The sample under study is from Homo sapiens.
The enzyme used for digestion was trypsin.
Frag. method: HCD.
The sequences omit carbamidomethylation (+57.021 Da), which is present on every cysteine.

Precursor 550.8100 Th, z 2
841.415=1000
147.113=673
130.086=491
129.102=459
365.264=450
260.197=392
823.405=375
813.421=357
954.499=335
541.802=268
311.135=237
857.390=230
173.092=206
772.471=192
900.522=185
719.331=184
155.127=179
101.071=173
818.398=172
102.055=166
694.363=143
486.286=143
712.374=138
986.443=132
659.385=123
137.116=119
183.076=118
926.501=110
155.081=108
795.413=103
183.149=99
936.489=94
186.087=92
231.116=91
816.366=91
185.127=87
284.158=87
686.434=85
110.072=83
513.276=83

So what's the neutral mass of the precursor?
First m/z − 1.00728, then × 2: 1099.605 Da.

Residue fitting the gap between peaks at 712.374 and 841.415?
Gap: 129.041 | Match: glutamate (E) | Residue mass: 129.043

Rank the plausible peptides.
EAQLRNELK [highly likely, 90%]

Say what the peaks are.
| m/z | ion |
|---|---|
| 841.415 | b_7 |
| 147.113 | y_1 |
| 130.086 | y_1-NH3 |
| 129.102 | y_1-H2O |
| 260.197 | y_2 |
| 823.405 | b_7-H2O |
| 813.421 | a_7 |
| 954.499 | b_8 |
| 541.802 | p-H2O++ |
| 311.135 | b_3-H2O |
| 173.092 | a_2 |
| 772.471 | y_6 |
| 900.522 | y_7 |
| 101.071 | Imm-Q |
| 102.055 | a_1 |
| 694.363 | b_6-H2O |
| 486.286 | y_8++ |
| 712.374 | b_6 |
| 659.385 | y_5 |
| 183.076 | b_2-H2O |
| 926.501 | a_8 |
| 936.489 | b_8-H2O |
| 513.276 | int(LRNE) |

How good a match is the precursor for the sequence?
+6.2 ppm, based on a calculated m/z of 550.8066.